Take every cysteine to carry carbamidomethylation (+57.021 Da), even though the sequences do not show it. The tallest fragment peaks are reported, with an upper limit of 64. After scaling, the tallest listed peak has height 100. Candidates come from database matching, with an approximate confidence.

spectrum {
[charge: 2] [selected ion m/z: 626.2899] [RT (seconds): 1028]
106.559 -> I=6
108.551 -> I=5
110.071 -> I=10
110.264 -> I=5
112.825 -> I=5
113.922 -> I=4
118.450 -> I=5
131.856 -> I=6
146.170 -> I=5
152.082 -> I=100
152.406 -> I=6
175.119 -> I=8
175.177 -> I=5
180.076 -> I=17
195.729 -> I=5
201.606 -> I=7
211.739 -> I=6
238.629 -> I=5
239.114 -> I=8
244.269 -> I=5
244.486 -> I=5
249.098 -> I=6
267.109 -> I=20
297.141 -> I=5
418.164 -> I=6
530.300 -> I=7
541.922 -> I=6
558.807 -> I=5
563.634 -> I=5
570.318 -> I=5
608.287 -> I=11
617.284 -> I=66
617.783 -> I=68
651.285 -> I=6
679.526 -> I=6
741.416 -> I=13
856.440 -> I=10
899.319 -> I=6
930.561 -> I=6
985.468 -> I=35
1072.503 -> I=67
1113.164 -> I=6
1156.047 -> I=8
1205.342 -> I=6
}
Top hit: [Acetyl]-HSEDNPNQIR
How sure: very high, 98%
Mods: acetylation on the N-terminus | Chemical formula: C50H78N18O20 | Calculated mass: 1250.5640 Da | Precursor error: +1.0 ppm | Matched intensity: 69% | Protein match: Dystrophin (DMD, P11532) | Position in protein: 1315-1324 | Measured neutral mass: 1250.565 Da | Residues whose order the peaks leave open: D4-P6, N7-I9
Assigned peaks: {"H immonium": 110.071, "a1": 152.082, "y1": 175.119, "b1": 180.076, "a2": 239.114, "b2-H2O": 249.098, "b2": 267.109, "y4": 530.300, "precursor-H2O++": 617.284, "precursor-NH3++": 617.783, "y7": 856.440, "y8": 985.468, "y9": 1072.503}

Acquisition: Sample from Homo sapiens. Protease used: trypsin. MS2 fragmentation method: HCD.